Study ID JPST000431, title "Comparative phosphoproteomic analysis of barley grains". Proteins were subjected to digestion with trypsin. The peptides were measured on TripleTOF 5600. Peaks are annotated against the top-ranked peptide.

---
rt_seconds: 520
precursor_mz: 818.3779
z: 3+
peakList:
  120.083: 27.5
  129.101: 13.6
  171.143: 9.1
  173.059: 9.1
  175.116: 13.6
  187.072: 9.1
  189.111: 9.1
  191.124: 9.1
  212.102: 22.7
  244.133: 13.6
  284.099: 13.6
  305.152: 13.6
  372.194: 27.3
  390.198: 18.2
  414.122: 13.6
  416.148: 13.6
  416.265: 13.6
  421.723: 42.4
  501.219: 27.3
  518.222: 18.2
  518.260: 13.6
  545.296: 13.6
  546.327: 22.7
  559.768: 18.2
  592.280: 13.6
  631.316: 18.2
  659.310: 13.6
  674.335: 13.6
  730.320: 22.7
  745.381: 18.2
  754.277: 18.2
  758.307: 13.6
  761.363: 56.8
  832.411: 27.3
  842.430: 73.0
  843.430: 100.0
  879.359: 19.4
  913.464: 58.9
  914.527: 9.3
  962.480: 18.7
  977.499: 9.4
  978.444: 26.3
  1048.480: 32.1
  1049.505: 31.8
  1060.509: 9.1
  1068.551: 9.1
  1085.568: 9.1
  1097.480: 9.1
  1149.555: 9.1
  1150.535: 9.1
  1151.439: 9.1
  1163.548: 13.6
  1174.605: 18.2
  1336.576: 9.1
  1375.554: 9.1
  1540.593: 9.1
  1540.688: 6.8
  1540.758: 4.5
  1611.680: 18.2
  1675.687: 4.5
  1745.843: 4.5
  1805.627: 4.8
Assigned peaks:
* 390.198 = y3
* 518.260 = y4
* 745.381 = y6
* 842.430 = y7
* 421.723 = y7 2+
* 913.464 = y8
* 1174.605 = y11
* 592.280 = b5
* 978.444 = b9
* 1336.576 = b13
* 1611.680 = b16
* 129.101 = y1-H2O
* 244.133 = y2-NH3
* 372.194 = y3-H2O
* 1375.554 = b14-H2O
* 120.083 = immonium F
Hits:
1. KYGQDATN(deam)VGDEGGFAPNIQENK	0.70
2. KYGQ(deam)DATNVGDEGGFAPNIQENK	0.10
The site of the modification is ambiguous.
Neutral mass: 2452.112 Da